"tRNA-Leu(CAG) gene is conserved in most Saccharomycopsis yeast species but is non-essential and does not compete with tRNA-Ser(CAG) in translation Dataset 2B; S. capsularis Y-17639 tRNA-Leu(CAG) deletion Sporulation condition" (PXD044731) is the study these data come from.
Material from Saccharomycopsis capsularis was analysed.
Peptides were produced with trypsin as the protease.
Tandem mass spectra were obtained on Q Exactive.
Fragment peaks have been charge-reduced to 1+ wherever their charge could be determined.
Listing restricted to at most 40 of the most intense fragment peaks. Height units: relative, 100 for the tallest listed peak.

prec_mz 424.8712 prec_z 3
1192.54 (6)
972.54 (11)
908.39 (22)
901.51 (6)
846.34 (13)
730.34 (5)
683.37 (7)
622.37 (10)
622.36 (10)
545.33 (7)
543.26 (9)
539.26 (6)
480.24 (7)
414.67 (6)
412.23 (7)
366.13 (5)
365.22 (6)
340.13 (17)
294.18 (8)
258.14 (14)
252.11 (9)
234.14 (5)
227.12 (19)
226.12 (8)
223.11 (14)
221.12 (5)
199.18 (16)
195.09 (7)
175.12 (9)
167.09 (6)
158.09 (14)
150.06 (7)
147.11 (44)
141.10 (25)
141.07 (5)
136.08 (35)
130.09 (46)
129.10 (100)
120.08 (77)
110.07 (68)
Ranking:
#1 K(cam)YGHSYDAFK | 40%
#2 KYGH(cam)SYDAFK | 30%
Same sequence; the site is what is uncertain.
Neutral mass: 1271.592 Da
Fragment assignments for the first candidate:
110.07  imm. H
120.08  imm. F
129.10  y1-18
130.09  y1-17
136.08  imm. Y
147.11  y1
167.09  int. GH-28
195.09  int. GH
294.18  y2
365.22  y3
366.13  int. SYD
480.24  y4
543.26  b4
730.34  y6
908.39  b7